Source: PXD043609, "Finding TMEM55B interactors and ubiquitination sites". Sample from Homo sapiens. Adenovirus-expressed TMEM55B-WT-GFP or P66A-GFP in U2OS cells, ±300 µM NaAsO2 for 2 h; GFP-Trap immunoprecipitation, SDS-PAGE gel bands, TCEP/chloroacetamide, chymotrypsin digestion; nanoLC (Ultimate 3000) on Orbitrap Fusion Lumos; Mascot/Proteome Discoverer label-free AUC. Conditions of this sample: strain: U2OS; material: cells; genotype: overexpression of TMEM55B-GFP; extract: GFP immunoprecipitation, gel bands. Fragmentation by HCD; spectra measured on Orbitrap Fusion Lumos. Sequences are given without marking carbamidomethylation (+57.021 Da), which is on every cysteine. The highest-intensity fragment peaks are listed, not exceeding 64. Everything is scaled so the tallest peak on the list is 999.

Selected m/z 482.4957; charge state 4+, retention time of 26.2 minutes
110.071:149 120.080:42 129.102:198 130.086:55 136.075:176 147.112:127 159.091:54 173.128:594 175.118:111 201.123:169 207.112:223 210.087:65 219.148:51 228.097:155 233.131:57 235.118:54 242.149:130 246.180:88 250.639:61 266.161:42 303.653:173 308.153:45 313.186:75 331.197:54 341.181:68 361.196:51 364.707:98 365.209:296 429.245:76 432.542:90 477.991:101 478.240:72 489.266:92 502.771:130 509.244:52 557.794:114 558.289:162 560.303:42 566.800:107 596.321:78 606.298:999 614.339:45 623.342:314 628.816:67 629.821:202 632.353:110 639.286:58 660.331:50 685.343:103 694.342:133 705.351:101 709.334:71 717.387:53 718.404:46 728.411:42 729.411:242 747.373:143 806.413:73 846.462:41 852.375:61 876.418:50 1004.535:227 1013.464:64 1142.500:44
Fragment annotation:
110.071 → Imm-H
159.091 → Imm-W
175.118 → y1
250.639 → b4^2+
266.161 → b2
308.153 → b5^2+
361.196 → y2
432.542 → b11^3+
477.991 → precursor-H2O^4+
478.240 → precursor-NH3^4+
614.339 → y5-H2O
632.353 → y5
747.373 → y6
876.418 → y7
Assignment: HKPHDVISHEDGTLWR
ID confidence: 0.99
Modifications: none
Calculated mass: 1925.9496 Da
Protein: Nucleoporin NUP188 (NUP188, Q5SRE5)
Residues the ladder does not order: H1-K2, P3-H4, V6-H9, G12-L14